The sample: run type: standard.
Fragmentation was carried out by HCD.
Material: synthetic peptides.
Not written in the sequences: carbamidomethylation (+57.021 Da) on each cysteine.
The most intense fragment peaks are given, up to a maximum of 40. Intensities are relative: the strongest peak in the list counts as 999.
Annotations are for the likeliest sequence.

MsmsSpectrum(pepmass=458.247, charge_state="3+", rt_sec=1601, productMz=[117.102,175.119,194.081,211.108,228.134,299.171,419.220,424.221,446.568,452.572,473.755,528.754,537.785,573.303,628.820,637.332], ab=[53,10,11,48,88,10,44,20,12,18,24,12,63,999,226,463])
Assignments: 175.119 -> y1; 211.108 -> b2-NH3; 228.134 -> b2; 299.171 -> b3; 424.221 -> y6++; 452.572 -> precursor-NH3+++; 473.755 -> y7++; 537.785 -> y8++; 573.303 -> y9++; 628.820 -> y10-NH3++; 637.332 -> y10++
Call: VQAQVRMWQAR 99%
Formula: C59H97N21O15S
Cleavages seen: 6 of 10
Observed mass: 1371.719 Da
Residues the ladder does not order: R6-A10